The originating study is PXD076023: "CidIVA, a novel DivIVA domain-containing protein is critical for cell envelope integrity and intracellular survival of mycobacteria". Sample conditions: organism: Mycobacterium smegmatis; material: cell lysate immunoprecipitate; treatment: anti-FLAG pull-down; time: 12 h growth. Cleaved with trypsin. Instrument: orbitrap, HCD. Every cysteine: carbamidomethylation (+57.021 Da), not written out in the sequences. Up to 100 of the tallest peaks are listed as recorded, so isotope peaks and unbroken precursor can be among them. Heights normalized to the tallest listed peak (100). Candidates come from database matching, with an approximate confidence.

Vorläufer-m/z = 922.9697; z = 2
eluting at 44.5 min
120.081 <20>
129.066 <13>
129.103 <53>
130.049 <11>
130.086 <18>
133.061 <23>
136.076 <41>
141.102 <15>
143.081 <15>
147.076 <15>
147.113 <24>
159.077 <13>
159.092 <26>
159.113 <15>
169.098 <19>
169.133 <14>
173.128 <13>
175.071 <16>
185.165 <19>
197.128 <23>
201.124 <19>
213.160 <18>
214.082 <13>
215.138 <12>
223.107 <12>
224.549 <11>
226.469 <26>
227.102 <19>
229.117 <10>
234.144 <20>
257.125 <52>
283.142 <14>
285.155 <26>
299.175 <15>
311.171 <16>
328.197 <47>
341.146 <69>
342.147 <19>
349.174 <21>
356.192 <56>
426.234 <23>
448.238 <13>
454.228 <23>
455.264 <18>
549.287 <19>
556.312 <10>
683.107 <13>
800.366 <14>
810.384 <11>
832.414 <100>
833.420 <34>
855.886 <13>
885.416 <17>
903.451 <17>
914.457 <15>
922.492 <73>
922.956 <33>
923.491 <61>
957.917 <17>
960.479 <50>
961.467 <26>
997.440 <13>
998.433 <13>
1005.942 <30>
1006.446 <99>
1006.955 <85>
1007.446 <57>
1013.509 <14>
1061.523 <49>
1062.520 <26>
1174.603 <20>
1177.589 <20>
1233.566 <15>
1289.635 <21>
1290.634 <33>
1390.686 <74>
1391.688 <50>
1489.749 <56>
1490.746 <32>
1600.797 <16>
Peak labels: 147.113: y1 +K, 234.144: y2 +S, 349.174: y3 +D, 448.238: y4 +V, 549.287: y5 +T, 832.414: y7 +PW, 903.451: y8 +A, 960.479: y9 +G, 1061.523: y10 +T, 1174.603: y11 +L, 1289.635: y12 +D, 1390.686: y13 +T, 1489.749: y14 +V, 143.081: b2 +AA, 257.125: b4 +GG, 356.192: b5 +V, 455.264: b6 +V, 556.312: b7 +T, 1013.509: b12, 129.103: y1-H2O, 130.086: y1-NH3, 328.197: a5, 914.457: parent-NH3^2, 129.066: int. AG, 141.102: int. AP-CO, 159.077: int. TG, 169.098: int. AP, 173.128: int. VT-CO, 197.128: int. LT-H2O, 201.124: int. VT, 215.138: int. LT, 229.117: int. DL, 285.155: int. AGGV, 159.092: imm W, 833.420: y7 isotope, 1062.520: y10 isotope, 1290.634: y12 isotope, 1391.688: y13 isotope, 1490.746: y14 isotope
Possible identities:
* AAGGVVTDLTGAPWTVDSK | 99%
Mods: none
Theoretical neutral mass: 1843.9316 Da
Precursor mass error: -3.7 ppm
Share of listed intensity explained: 52%
Bonds covered: 15 of 18
Precursor neutral mass: 1843.925 Da